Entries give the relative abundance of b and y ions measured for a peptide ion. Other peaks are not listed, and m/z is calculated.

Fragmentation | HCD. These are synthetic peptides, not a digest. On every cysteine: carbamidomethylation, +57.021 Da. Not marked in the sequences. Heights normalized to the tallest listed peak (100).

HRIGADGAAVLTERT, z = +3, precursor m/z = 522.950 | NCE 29
m/z: 120.066 | I: 1 y1
m/z: 253.632 | I: 1 y4++
m/z: 276.167 | I: 4 y2
m/z: 294.167 | I: 2 b2
m/z: 310.174 | I: 6 y5++
m/z: 325.672 | I: 13 b6++
m/z: 354.183 | I: 23 b7++
m/z: 359.708 | I: 2 y6++
m/z: 389.701 | I: 70 b8++
m/z: 405.209 | I: 13 y3
m/z: 425.220 | I: 99 b9++
m/z: 474.754 | I: 33 b10++
m/z: 506.257 | I: 71 y4
m/z: 531.296 | I: 8 b11++
m/z: 535.310 | I: 2 b5
m/z: 581.820 | I: 2 b12++
m/z: 619.341 | I: 100 y5
m/z: 650.337 | I: 6 b6
m/z: 707.358 | I: 12 b7
m/z: 715.392 | I: 2 y14++
m/z: 718.409 | I: 36 y6
m/z: 778.395 | I: 21 b8
m/z: 789.446 | I: 19 y7
m/z: 849.433 | I: 43 b9
m/z: 860.484 | I: 2 y8
m/z: 917.505 | I: 4 y9
m/z: 948.501 | I: 13 b10

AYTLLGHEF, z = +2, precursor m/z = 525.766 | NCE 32
m/z: 166.086 | I: 8 y1
m/z: 235.108 | I: 69 b2
m/z: 295.129 | I: 3 y2
m/z: 336.155 | I: 37 b3
m/z: 358.192 | I: 3 y6++
m/z: 432.188 | I: 50 y3
m/z: 443.227 | I: 3 b8++
m/z: 449.239 | I: 8 b4
m/z: 489.209 | I: 73 y4
m/z: 602.293 | I: 100 y5
m/z: 715.377 | I: 46 y6
m/z: 816.425 | I: 89 y7
m/z: 979.488 | I: 4 y8

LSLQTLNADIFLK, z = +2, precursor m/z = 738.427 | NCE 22
m/z: 147.113 | I: 18 y1
m/z: 201.123 | I: 14 b2
m/z: 260.197 | I: 14 y2
m/z: 314.207 | I: 5 b3
m/z: 407.265 | I: 32 y3
m/z: 442.266 | I: 32 b4
m/z: 520.349 | I: 9 y4
m/z: 543.314 | I: 18 b5
m/z: 581.827 | I: 32 y10++
m/z: 635.376 | I: 14 y5
m/z: 638.369 | I: 77 y11++
m/z: 656.398 | I: 18 b6
m/z: 681.885 | I: 14 y12++
m/z: 706.413 | I: 23 y6
m/z: 770.441 | I: 5 b7
m/z: 820.456 | I: 77 y7
m/z: 933.540 | I: 55 y8
m/z: 956.505 | I: 5 b9
m/z: 1034.588 | I: 100 y9
m/z: 1069.589 | I: 9 b10
m/z: 1162.647 | I: 36 y10
m/z: 1216.657 | I: 5 b11
m/z: 1275.731 | I: 9 y11
m/z: 1329.741 | I: 5 b12

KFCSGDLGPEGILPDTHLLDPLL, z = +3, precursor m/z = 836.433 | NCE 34
m/z: 132.102 | I: 43 y1
m/z: 245.186 | I: 35 y2
m/z: 276.171 | I: 10 b2
m/z: 342.239 | I: 90 y3
m/z: 436.201 | I: 16 b3
m/z: 457.266 | I: 22 y4
m/z: 481.724 | I: 16 b9++
m/z: 523.233 | I: 10 b4
m/z: 546.245 | I: 37 b10++
m/z: 567.314 | I: 18 y10++
m/z: 574.756 | I: 55 b11++
m/z: 631.298 | I: 12 b12++
m/z: 687.840 | I: 4 b13++
m/z: 695.282 | I: 45 b6
m/z: 808.366 | I: 47 b7
m/z: 820.493 | I: 6 y7
m/z: 865.387 | I: 100 b8
m/z: 912.933 | I: 20 b17++
m/z: 921.540 | I: 8 y8
m/z: 962.440 | I: 4 b9
m/z: 969.475 | I: 14 b18++
m/z: 1026.017 | I: 8 b19++
m/z: 1083.530 | I: 67 b20++
m/z: 1091.483 | I: 18 b10
m/z: 1132.057 | I: 2 b21++
m/z: 1133.620 | I: 65 y10
m/z: 1148.504 | I: 88 b11
m/z: 1246.704 | I: 16 y11
m/z: 1261.588 | I: 45 b12
m/z: 1374.672 | I: 16 b13

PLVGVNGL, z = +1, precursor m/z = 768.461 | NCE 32
m/z: 189.123 | I: 3 y2
m/z: 211.144 | I: 93 b2
m/z: 303.166 | I: 26 y3
m/z: 310.213 | I: 41 b3
m/z: 367.234 | I: 100 b4
m/z: 402.235 | I: 4 y4
m/z: 459.256 | I: 9 y5
m/z: 466.302 | I: 42 b5
m/z: 558.325 | I: 21 y6
m/z: 580.345 | I: 16 b6
m/z: 637.367 | I: 7 b7

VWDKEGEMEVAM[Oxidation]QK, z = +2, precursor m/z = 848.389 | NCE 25
m/z: 286.155 | I: 50 b2
m/z: 401.182 | I: 25 b3
m/z: 493.244 | I: 50 y4
m/z: 592.312 | I: 25 y5
m/z: 648.302 | I: 50 y11++
m/z: 705.816 | I: 75 y12++
m/z: 798.855 | I: 50 y13++
m/z: 852.395 | I: 25 y7
m/z: 1038.459 | I: 100 y9
m/z: 1104.467 | I: 25 b9
m/z: 1167.502 | I: 75 y10
m/z: 1203.535 | I: 50 b10

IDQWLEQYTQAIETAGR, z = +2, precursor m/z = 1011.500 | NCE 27
m/z: 175.119 | I: 5 y1
m/z: 229.118 | I: 7 b2
m/z: 232.140 | I: 24 y2
m/z: 303.178 | I: 20 y3
m/z: 357.177 | I: 64 b3
m/z: 404.225 | I: 36 y4
m/z: 533.268 | I: 70 y5
m/z: 543.256 | I: 58 b4
m/z: 619.312 | I: 2 y11++
m/z: 646.352 | I: 31 y6
m/z: 656.340 | I: 30 b5
m/z: 717.389 | I: 42 y7
m/z: 740.376 | I: 3 y13++
m/z: 785.383 | I: 16 b6
m/z: 833.415 | I: 6 y14++
m/z: 845.448 | I: 33 y8
m/z: 897.444 | I: 6 y15++
m/z: 913.441 | I: 13 b7
m/z: 946.495 | I: 71 y9
m/z: 1076.505 | I: 13 b8
m/z: 1109.559 | I: 68 y10
m/z: 1177.552 | I: 3 b9
m/z: 1237.617 | I: 62 y11
m/z: 1305.611 | I: 3 b10
m/z: 1366.660 | I: 100 y12
m/z: 1376.648 | I: 10 b11
m/z: 1479.744 | I: 45 y13
m/z: 1489.732 | I: 3 b12
m/z: 1665.823 | I: 12 y14

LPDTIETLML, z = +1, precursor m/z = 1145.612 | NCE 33
m/z: 211.144 | I: 5 b2
m/z: 263.142 | I: 7 y2
m/z: 326.171 | I: 43 b3
m/z: 427.219 | I: 100 b4
m/z: 540.303 | I: 34 b5
m/z: 669.345 | I: 21 b6
m/z: 770.393 | I: 36 b7

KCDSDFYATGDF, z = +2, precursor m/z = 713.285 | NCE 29
m/z: 166.086 | I: 100 y1
m/z: 281.113 | I: 59 y2
m/z: 338.135 | I: 14 y3
m/z: 404.160 | I: 6 b3
m/z: 439.182 | I: 39 y4
m/z: 458.679 | I: 9 b7++
m/z: 491.192 | I: 4 b4
m/z: 494.197 | I: 10 b8++
m/z: 510.219 | I: 16 y5
m/z: 544.721 | I: 8 b9++
m/z: 606.219 | I: 20 b5
m/z: 673.283 | I: 6 y6
m/z: 753.287 | I: 57 b6
m/z: 916.351 | I: 66 b7
m/z: 987.388 | I: 82 b8
m/z: 1088.435 | I: 26 b9
m/z: 1145.457 | I: 10 b10
m/z: 1260.484 | I: 19 b11

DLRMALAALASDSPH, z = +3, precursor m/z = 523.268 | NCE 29
m/z: 156.077 | I: 14 y1
m/z: 253.130 | I: 36 y2
m/z: 294.152 | I: 1 b5++
m/z: 307.132 | I: 4 y6++
m/z: 340.162 | I: 10 y3
m/z: 350.694 | I: 3 b6++
m/z: 363.674 | I: 5 y7++
m/z: 386.213 | I: 19 b7++
m/z: 421.731 | I: 31 b8++
m/z: 455.188 | I: 15 y4
m/z: 478.273 | I: 8 b9++
m/z: 513.792 | I: 2 b10++
m/z: 542.221 | I: 65 y5
m/z: 587.297 | I: 10 b5
m/z: 613.258 | I: 85 y6
m/z: 658.337 | I: 4 b13++
m/z: 700.381 | I: 18 b6
m/z: 726.342 | I: 17 y7
m/z: 771.418 | I: 43 b7
m/z: 797.379 | I: 6 y8
m/z: 842.455 | I: 100 b8
m/z: 868.416 | I: 2 y9
m/z: 955.539 | I: 13 b9

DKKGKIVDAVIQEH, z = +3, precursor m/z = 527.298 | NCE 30
m/z: 156.077 | I: 70 y1
m/z: 244.129 | I: 17 b2
m/z: 263.635 | I: 9 y4++
m/z: 285.119 | I: 30 y2
m/z: 335.716 | I: 13 b6++
m/z: 385.250 | I: 70 b7++
m/z: 413.178 | I: 26 y3
m/z: 442.764 | I: 43 b8++
m/z: 478.282 | I: 48 b9++
m/z: 526.262 | I: 100 y4
m/z: 527.816 | I: 100 b10++
m/z: 557.341 | I: 9 b5
m/z: 584.358 | I: 17 b11++
m/z: 604.835 | I: 22 y11++
m/z: 625.330 | I: 39 y5
m/z: 648.388 | I: 13 b12++
m/z: 668.883 | I: 96 y12++
m/z: 670.425 | I: 17 b6
m/z: 696.367 | I: 43 y6
m/z: 712.909 | I: 17 b13++
m/z: 769.493 | I: 13 b7
m/z: 811.394 | I: 56 y7
m/z: 910.463 | I: 13 y8
m/z: 955.557 | I: 13 b9
m/z: 1054.625 | I: 9 b10

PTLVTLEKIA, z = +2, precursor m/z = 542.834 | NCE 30
m/z: 199.108 | I: 100 b2
m/z: 203.139 | I: 45 y2
m/z: 312.192 | I: 80 b3
m/z: 331.234 | I: 40 y3
m/z: 411.260 | I: 65 b4
m/z: 441.768 | I: 13 b8++
m/z: 460.277 | I: 20 y4
m/z: 494.308 | I: 18 y9++
m/z: 498.310 | I: 55 b9++
m/z: 512.308 | I: 24 b5
m/z: 573.361 | I: 23 y5
m/z: 625.392 | I: 23 b6
m/z: 674.408 | I: 68 y6
m/z: 754.435 | I: 59 b7
m/z: 773.477 | I: 50 y7
m/z: 882.529 | I: 41 b8
m/z: 886.561 | I: 58 y8
m/z: 987.608 | I: 40 y9

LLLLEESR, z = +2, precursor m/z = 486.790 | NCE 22
m/z: 227.175 | I: 100 b2
m/z: 262.151 | I: 5 y2
m/z: 340.259 | I: 30 b3
m/z: 373.706 | I: 26 y6++
m/z: 391.194 | I: 8 y3
m/z: 430.248 | I: 5 y7++
m/z: 453.344 | I: 5 b4
m/z: 520.236 | I: 34 y4
m/z: 582.386 | I: 1 b5
m/z: 633.320 | I: 43 y5
m/z: 746.404 | I: 84 y6
m/z: 859.488 | I: 6 y7

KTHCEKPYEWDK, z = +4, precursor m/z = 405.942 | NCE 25
m/z: 147.113 | I: 35 y1
m/z: 184.108 | I: 10 b3++
m/z: 224.613 | I: 2 y3++
m/z: 230.150 | I: 1 b2
m/z: 262.140 | I: 24 y2
m/z: 328.645 | I: 2 b5++
m/z: 348.836 | I: 1 b8+++
m/z: 367.209 | I: 5 b3
m/z: 391.850 | I: 2 b9+++
m/z: 418.854 | I: 26 y9+++
m/z: 419.193 | I: 31 y6++
m/z: 448.219 | I: 54 y3
m/z: 453.877 | I: 2 b10+++
m/z: 464.540 | I: 14 y10+++
m/z: 483.240 | I: 6 y7++
m/z: 492.219 | I: 19 b11+++
m/z: 498.222 | I: 100 y11+++
m/z: 522.750 | I: 3 b8++
m/z: 547.761 | I: 4 y8++
m/z: 577.262 | I: 26 y4
m/z: 587.271 | I: 12 b9++
m/z: 627.777 | I: 51 y9++
m/z: 656.282 | I: 6 b5
m/z: 680.311 | I: 4 b10++
m/z: 740.325 | I: 6 y5
m/z: 784.377 | I: 1 b6
m/z: 837.378 | I: 18 y6
m/z: 965.473 | I: 2 y7